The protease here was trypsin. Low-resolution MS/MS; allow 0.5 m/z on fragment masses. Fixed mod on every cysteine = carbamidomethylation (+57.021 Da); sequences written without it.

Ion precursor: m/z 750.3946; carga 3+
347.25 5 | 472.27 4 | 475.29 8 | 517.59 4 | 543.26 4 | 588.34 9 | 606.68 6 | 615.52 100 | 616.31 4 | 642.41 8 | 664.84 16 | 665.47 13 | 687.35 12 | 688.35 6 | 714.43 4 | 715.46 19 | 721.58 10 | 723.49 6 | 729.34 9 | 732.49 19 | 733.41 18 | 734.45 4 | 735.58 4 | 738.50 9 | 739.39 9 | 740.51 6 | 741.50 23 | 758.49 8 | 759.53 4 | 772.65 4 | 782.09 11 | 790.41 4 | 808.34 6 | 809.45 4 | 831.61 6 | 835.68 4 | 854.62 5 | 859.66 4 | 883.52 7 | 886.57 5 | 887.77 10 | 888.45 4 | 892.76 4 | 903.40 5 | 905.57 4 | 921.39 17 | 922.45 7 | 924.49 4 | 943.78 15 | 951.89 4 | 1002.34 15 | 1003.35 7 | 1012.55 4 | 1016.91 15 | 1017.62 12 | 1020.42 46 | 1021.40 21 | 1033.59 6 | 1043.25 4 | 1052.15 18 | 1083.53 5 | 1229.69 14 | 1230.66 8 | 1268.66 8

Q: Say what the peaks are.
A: 347.25: y3, 475.29: y4, 588.34: y5, 687.35: y6, 758.49: y7, 886.57: y8, 1033.59: y9, 1229.69: y11, 615.52: y11(2+), 664.84: y12(2+), 721.58: y13(2+), 835.68: y15(2+), 943.78: y17(2+), 808.34: b7, 921.39: b8, 1020.42: b9, 782.09: b14(2+), 887.77: b16(2+), 1052.15: b19(2+), 903.40: b8-H2O, 1016.91: y18(2+) or b18(2+), 688.35: y6 isotope, 759.53: y7 isotope, 922.45: b8 isotope, 1021.40: b9 isotope, 1230.66: y11 isotope

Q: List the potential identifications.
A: DTFTDDLLVPVFQAVLQEAK
Est. probability: 99%